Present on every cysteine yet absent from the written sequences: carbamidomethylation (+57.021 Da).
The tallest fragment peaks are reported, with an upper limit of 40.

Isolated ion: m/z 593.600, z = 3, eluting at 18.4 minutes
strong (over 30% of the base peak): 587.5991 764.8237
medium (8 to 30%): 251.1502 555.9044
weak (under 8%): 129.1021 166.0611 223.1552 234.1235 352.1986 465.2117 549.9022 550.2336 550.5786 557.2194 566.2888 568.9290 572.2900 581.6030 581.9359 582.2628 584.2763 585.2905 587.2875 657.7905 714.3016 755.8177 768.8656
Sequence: IHTGEKPFECDTCGK, probability 90%
Mods: only the fixed ones
Theoretical neutral mass: 1777.7764 Da
Bonds covered: 5 of 14
Peaks accounted for: {"465.21": "y4", "557.22": "y9^2", "714.30": "y12^2", "764.82": "y13^2", "555.90": "y14^3", "251.15": "b2", "352.20": "b3", "657.79": "b11^2", "129.10": "y1-18", "755.82": "y13-18^2", "223.16": "a2", "587.60": "precursor-18^3"}

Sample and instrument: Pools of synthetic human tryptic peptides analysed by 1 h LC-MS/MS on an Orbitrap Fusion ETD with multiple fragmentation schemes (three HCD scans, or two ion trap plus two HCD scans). Sample conditions: run type: standard. The fragments were produced by HCD. Sample: chemically synthesised peptides.